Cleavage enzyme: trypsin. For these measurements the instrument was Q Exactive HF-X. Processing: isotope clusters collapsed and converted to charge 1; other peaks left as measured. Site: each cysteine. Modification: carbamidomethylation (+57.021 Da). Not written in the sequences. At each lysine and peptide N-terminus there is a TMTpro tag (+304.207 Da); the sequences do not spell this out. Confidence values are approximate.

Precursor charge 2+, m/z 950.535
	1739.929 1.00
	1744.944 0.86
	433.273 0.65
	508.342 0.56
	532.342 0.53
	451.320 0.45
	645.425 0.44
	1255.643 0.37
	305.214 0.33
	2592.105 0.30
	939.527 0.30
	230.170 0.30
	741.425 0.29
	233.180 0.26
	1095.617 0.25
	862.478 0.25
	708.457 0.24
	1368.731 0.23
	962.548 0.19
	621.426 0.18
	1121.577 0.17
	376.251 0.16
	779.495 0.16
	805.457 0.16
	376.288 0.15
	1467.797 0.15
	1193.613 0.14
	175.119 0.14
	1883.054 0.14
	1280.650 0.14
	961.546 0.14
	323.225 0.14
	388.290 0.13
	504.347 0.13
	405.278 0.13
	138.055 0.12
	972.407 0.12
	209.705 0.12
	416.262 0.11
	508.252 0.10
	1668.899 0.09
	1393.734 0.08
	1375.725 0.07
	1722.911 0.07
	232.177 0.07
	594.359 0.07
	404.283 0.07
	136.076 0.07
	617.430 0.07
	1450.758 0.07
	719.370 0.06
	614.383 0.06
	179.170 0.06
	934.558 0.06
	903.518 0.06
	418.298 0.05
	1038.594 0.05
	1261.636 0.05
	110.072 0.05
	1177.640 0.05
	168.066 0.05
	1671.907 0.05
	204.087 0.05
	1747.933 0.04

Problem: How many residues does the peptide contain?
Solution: It contains 12 residues.

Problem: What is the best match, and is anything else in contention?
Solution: {"QVICGVCASLGK": 0.99}

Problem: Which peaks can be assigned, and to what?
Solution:
mz,ion
451.320,y1 +K
508.342,y2 +G
621.426,y3 +L
708.457,y4 +S
779.495,y5 +A
939.527,y6 +C
1038.594,y7 +V
1095.617,y8 +G
1255.643,y9 +C
1368.731,y10 +I
1467.797,y11 +V
433.273,b1 +Q
532.342,b2 +V
645.425,b3 +I
805.457,b4 +C
862.478,b5 +G
961.546,b6 +V
1121.577,b7 +C
1261.636,b9-H2O
405.278,a1
504.347,a2
617.430,a3
305.214,intact tag